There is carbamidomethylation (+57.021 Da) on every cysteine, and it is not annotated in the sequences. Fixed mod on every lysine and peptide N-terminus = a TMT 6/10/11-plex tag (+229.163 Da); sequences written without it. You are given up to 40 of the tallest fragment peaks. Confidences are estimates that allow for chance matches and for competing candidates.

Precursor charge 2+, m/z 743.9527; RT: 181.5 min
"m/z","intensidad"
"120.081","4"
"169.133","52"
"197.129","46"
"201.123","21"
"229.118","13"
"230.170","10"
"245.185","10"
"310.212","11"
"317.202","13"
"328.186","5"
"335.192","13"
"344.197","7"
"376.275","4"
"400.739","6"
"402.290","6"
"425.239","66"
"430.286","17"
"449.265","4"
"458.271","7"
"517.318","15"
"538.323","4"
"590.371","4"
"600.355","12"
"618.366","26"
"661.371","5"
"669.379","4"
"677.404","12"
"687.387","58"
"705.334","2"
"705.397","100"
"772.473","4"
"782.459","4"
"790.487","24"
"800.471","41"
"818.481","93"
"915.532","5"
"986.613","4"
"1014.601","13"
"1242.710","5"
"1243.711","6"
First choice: SISTSLPVLDLI (0.99)
Mods: only the fixed ones
Taxon: Homo sapiens
Neutral mass: 1485.891 Da
Cleavage: one end was not made by the enzyme
Matched peaks: 245.185 is y2 | 317.202 is b1 | 430.286 is b2 | 517.318 is b3 | 618.366 is b4 | 705.397 is b5 | 818.481 is b6 | 915.532 is b7 | 1014.601 is b8 | 1242.710 is b10 | 600.355 is b4-H2O | 687.387 is b5-H2O | 800.471 is b6-H2O | 402.290 is a2 | 590.371 is a4 | 677.404 is a5 | 790.487 is a6 | 986.613 is a8 | 169.133 is internal PV-CO | 197.129 is internal PV | 201.123 is internal IS | 229.118 is internal LD | 310.212 is internal LPV | 328.186 is internal VLD | 425.239 is internal PVLD | 538.323 is internal PVLDL | 230.170 is tag ion | 1243.711 is b10 isotope

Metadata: The sample derives from Homo sapiens. Conditions of this sample: material: lung tissue; clinical group: never-smoker lung adenocarcinoma without EGFR or ALK alteration; extract: tryptic peptides, high-pH reversed-phase fraction, global proteome; fraction: 11. Digestion enzyme: trypsin. For these measurements the instrument was Q Exactive and fragmentation was done by HCD.